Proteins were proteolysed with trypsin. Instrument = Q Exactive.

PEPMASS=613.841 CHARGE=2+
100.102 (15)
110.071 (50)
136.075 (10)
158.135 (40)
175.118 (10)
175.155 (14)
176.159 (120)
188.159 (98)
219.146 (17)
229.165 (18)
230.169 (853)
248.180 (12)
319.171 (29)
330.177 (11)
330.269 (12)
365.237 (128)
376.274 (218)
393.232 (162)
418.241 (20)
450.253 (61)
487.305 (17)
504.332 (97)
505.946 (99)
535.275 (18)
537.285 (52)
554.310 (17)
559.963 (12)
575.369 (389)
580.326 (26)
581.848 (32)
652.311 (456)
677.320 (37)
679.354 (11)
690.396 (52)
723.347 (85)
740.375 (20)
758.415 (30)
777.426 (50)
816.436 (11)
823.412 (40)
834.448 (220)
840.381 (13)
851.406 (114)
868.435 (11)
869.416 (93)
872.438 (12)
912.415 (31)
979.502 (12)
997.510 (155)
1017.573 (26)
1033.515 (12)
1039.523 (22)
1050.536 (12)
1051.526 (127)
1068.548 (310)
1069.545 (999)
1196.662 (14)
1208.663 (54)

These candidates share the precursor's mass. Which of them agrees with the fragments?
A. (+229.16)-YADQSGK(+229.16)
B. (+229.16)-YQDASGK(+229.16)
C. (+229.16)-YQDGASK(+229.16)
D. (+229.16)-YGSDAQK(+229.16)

D

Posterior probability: 0.99
Fragment annotation:
mz,ion
230.169,whole tag
652.311,b4
575.369,y3
834.448,y6
376.274,y1
393.232,b1
365.237,a1
851.406,b6
504.332,y2
723.347,b5
450.253,b2
537.285,b3
690.396,y4
777.426,y5
823.412,a6
487.305,y2-NH3
816.436,y6-H2O
136.075,immonium Y